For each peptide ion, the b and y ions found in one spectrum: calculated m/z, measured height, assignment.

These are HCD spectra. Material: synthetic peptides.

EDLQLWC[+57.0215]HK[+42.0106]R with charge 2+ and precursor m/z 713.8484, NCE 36
175.119	19	y1
245.077	41	b2
345.224	16	y2
358.161	13	b3
414.700	4	y5^2
471.242	3	y6^2
482.283	26	y3
486.219	9	b4
535.272	3	y7^2
642.314	58	y4
828.393	100	y5
941.477	71	y6
1069.536	25	y7
1182.620	5	y8

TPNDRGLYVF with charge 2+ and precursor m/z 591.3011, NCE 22
166.086	24	y1
199.108	3	b2
265.155	22	y2
377.696	1	b7^2
428.218	3	y3
459.227	33	b8^2
492.251	1	y8^2
508.762	100	b9^2
540.777	14	y9^2
584.279	1	b5
754.384	8	b7
917.448	24	b8
983.495	3	y8
1016.516	13	b9

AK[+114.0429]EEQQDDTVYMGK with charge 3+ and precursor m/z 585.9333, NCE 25
147.113	6	y1
204.134	36	y2
286.637	3	b4^2
299.157	3	y5^2
314.182	26	b2
335.175	39	y3
350.667	32	b5^2
414.696	15	b6^2
443.225	16	b3
472.209	14	b7^2
498.238	88	y4
528.737	12	y9^2
529.723	8	b8^2
572.267	27	b4
580.247	21	b9^2
592.766	3	y10^2
597.307	43	y5
657.288	3	y11^2
698.354	46	y6
700.326	46	b5
813.381	67	y7
828.385	7	b6
842.878	3	y13^2
928.408	100	y8
943.412	5	b7
1056.467	18	y9
1058.438	6	b8
1159.486	6	b9
1258.555	5	b10

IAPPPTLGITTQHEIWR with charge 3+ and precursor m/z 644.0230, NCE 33
175.119	12	y1
185.128	13	b2
361.198	8	y2
370.696	16	y5^2
474.282	15	y3
485.249	4	y7^2
535.773	8	y8^2
592.315	4	y9^2
603.325	25	y4
620.825	16	y10^2
677.367	21	y11^2
727.891	17	y12^2
728.893	4	b14^2
740.384	28	y5
776.418	76	y13^2
824.944	100	y14^2
868.442	8	y6
873.470	21	y15^2
969.490	12	y7
1070.538	21	y8
1183.622	4	y9
1240.643	13	y10
1353.727	7	y11
1454.775	3	y12
1551.828	4	y13

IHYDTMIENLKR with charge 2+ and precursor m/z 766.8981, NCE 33
175.119	36	y1
251.150	88	b2
303.214	3	y2
414.214	21	b3
416.298	2	y3
529.241	5	b4
530.341	10	y4
630.288	2	b5
641.827	4	y10^2
659.383	9	y5
710.356	55	y11^2
761.329	4	b6
772.468	12	y6
874.413	1	b7
903.508	11	y7
1004.556	23	y8
1117.498	1	b9
1119.583	42	y9
1230.582	1	b10
1282.646	100	y10

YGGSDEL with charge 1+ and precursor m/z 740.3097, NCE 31
221.092	100	b2
261.145	20	y2
278.114	75	b3
365.146	42	b4
480.173	97	b5
577.246	19	y6
609.215	36	b6

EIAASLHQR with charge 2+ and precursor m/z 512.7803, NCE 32
175.119	9	y1
243.134	21	b2
277.164	3	y4^2
303.178	15	y2
314.171	9	b3
320.680	12	y5^2
356.198	16	y6^2
385.208	2	b4
391.717	33	y7^2
440.236	29	y3
448.259	7	y8^2
472.240	1	b5
553.320	18	y4
640.353	53	y5
711.390	42	y6
722.383	2	b7
782.427	100	y7

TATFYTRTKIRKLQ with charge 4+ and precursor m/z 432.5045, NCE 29
147.076	9	y1
173.092	27	b2
436.270	8	y10^3
485.293	29	y11^3
518.975	100	y12^3
527.647	1	b13^3
542.654	25	y13^3
572.370	13	y9^2
653.901	70	y10^2
657.441	2	y5
727.436	32	y11^2
777.959	4	y12^2

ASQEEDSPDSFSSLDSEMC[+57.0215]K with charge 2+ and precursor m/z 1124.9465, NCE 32
147.113	9	y1
159.076	6	b2
287.135	20	b3
307.143	60	y2
416.178	28	b4
438.184	43	y3
545.220	11	b5
567.227	19	y4
654.259	73	y5
660.247	9	b6
747.279	12	b7
751.811	6	y13^2
769.286	59	y6
882.370	28	y7
969.402	45	y8
1046.391	4	b10
1056.434	66	y9
1203.502	21	y10
1290.534	37	y11
1405.561	10	y12
1502.614	100	y13
1589.646	29	y14
1704.673	19	y15
1833.715	8	y16

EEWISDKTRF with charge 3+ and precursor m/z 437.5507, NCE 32
166.086	13	y1
259.092	3	b2
276.169	19	y4^2
322.187	6	y2
333.682	14	y5^2
377.198	89	y6^2
423.235	39	y3
433.740	40	y7^2
526.780	11	y8^2
551.330	46	y4
666.357	27	y5
753.389	100	y6
866.473	18	y7

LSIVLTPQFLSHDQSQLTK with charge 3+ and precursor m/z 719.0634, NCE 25
201.123	15	b2
248.160	3	y2
314.207	15	b3
361.245	2	y3
413.276	18	b4
526.360	3	b5
576.335	1	y5
627.408	1	b6
652.336	2	y11^2
704.394	2	y6
716.365	2	y12^2
764.891	89	y13^2
815.415	75	y14^2
819.421	2	y7
871.957	100	y15^2
921.491	69	y16^2
956.480	2	y8
978.033	21	y17^2
1021.549	14	y18^2
1043.512	6	y9
1156.596	3	y10
1303.664	2	y11
1528.775	4	y13

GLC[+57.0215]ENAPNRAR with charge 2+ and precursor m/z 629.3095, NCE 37
171.113	31	b2
175.119	100	y1
246.156	29	y2
307.180	20	y5^2
331.143	45	b3
342.699	35	y6^2
399.720	84	y7^2
402.257	8	y3
460.186	8	b4
464.241	16	y8^2
516.300	4	y4
544.257	73	y9^2
574.229	4	b5
600.799	14	y10^2
613.353	43	y5
645.266	16	b6
684.390	18	y6
798.433	18	y7
927.476	16	y8
1012.463	27	b9
1083.500	18	b10
1087.506	10	y9

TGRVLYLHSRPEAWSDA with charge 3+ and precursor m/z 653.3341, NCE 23
205.082	80	y2
292.114	40	y3
470.772	20	b8^2
592.338	20	b10^2
740.905	60	b13^2
833.944	100	b14^2
877.460	80	b15^2
934.974	40	b16^2

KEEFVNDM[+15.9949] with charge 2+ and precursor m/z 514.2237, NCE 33
166.053	100	y1
258.145	20	b2
281.080	81	y2
317.166	3	b5^2
387.187	25	b3
395.123	31	y3
431.701	4	b7^2
494.192	6	y4
534.256	33	b4
633.324	36	b5
641.260	2	y5
747.367	12	b6
862.394	24	b7